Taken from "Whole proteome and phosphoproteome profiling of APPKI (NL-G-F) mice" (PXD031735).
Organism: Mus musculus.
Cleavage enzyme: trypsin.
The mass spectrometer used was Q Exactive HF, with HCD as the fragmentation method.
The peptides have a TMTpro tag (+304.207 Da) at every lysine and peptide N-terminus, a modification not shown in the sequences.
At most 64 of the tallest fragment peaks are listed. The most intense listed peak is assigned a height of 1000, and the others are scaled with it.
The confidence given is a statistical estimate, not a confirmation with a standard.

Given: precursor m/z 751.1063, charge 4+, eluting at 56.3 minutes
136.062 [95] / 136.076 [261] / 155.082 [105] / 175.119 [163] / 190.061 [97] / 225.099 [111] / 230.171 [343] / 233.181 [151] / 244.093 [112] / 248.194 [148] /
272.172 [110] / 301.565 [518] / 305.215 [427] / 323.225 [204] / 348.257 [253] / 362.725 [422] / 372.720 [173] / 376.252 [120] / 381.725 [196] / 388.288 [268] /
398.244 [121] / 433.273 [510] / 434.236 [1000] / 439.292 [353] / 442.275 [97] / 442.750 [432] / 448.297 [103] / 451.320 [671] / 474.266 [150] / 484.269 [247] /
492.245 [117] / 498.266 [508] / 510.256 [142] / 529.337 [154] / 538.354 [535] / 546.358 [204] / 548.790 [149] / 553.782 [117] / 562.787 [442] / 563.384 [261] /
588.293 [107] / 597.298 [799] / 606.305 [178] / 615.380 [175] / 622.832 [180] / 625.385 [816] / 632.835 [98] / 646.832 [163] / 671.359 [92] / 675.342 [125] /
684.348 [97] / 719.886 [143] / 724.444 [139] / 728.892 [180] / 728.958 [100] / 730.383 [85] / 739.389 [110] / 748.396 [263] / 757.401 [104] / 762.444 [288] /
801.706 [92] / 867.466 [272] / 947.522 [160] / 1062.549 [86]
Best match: QLS[Phospho]HDQESVGPPS[Phospho]LDGQHSSK
Confidence: 0.99
Molecular formula: C108[13C]14H197N31[15N]4O48P2
Calculated monoisotopic mass: 3000.3877 Da
Matched intensity: 51%
Bond coverage: 8 of 20
Source protein: Rho GTPase-activating protein 21 (Arhgap21, Q6DFV3)
Protein positions: 849-869
Species: Mus musculus
Residues whose order the peaks leave open: S3-L14, G16-Q17
Peak labels:
136.062 [95] (unknown) / 136.076 [261] (unknown) / 155.082 [105] (int(GP)) / 175.119 [163] (unknown) / 190.061 [97] (unknown) / 225.099 [111] (int(HS)) / 230.171 [343] (unknown) / 233.181 [151] (unknown) / 244.093 [112] (int(DQ)) / 248.194 [148] (unknown) /
272.172 [110] (unknown) / 301.565 [518] (unknown) / 305.215 [427] (intact tag) / 323.225 [204] (unknown) / 348.257 [253] (unknown) / 362.725 [422] (unknown) / 372.720 [173] (y4-H2O^2+) / 376.252 [120] (unknown) / 381.725 [196] (y4^2+) / 388.288 [268] (unknown) /
398.244 [121] (unknown) / 433.273 [510] (b1) / 434.236 [1000] (b5-H3PO4^2+) / 439.292 [353] (unknown) / 442.275 [97] (unknown) / 442.750 [432] (unknown) / 448.297 [103] (unknown) / 451.320 [671] (y1) / 474.266 [150] (y6^2+) / 484.269 [247] (unknown) /
492.245 [117] (unknown) / 498.266 [508] (b6-H3PO4^2+) / 510.256 [142] (unknown) / 529.337 [154] (unknown) / 538.354 [535] (y2) / 546.358 [204] (b2) / 548.790 [149] (unknown) / 553.782 [117] (unknown) / 562.787 [442] (b7-H3PO4^2+) / 563.384 [261] (unknown) /
588.293 [107] (unknown) / 597.298 [799] (unknown) / 606.305 [178] (b8-H3PO4^2+) / 615.380 [175] (b3-H3PO4) / 622.832 [180] (y9-H3PO4^2+) / 625.385 [816] (y3) / 632.835 [98] (unknown) / 646.832 [163] (unknown) / 671.359 [92] (y10-H3PO4^2+) / 675.342 [125] (unknown) /
684.348 [97] (b10-H3PO4^2+) / 719.886 [143] (y11-H3PO4^2+) / 724.444 [139] (unknown) / 728.892 [180] (unknown) / 728.958 [100] (unknown) / 730.383 [85] (unknown) / 739.389 [110] (unknown) / 748.396 [263] (y12-H3PO4^2+) / 757.401 [104] (unknown) / 762.444 [288] (y4) /
801.706 [92] (unknown) / 867.466 [272] (b5-H3PO4) / 947.522 [160] (y6) / 1062.549 [86] (y7)